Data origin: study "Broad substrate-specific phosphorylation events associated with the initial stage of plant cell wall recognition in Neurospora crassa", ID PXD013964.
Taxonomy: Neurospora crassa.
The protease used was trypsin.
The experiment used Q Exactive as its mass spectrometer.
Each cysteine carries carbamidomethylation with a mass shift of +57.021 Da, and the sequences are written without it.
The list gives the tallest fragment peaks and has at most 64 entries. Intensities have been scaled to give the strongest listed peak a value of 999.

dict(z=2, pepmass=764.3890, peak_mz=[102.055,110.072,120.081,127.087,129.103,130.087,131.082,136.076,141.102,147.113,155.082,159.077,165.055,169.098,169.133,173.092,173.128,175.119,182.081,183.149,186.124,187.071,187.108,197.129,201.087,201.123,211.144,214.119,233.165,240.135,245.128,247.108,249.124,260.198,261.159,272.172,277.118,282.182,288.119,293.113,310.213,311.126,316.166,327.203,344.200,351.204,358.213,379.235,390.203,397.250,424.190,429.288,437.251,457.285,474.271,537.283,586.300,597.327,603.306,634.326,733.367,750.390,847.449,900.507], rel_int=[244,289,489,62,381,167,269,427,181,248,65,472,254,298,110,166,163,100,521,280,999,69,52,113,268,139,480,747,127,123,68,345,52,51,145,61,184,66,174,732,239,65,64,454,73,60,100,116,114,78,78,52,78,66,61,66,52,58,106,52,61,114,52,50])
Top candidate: NVLFEFPLVSAEY
How sure: 0.99
PTMs: none
Formula: C74H106N14O21
Calculated mass: 1526.7657 Da
Error: -1.5 ppm
Explained intensity: 47%
Cleavages seen: 8 of 12
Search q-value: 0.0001
Measured neutral mass: 1526.763 Da
Order not shown by the fragments: N1-V2, L8-A11
Assigned peaks:
ion	m/z
a2	186.124
b2	214.119
y2-H2O	293.113
y1	182.081
Imm-F	120.081
b3	327.203
Imm-Y	136.076
Imm-E	102.055
int(PLV)	310.213
int(SAE)	288.119
int(LFE)	390.203
b6	750.390
b5	603.306
int(FPL)	358.213
int(FEF)	424.190
int(FPLV)	457.285
y2	311.126
b4	474.271
b6-NH3	733.367
int(PLVSAE)	597.327
b7	847.449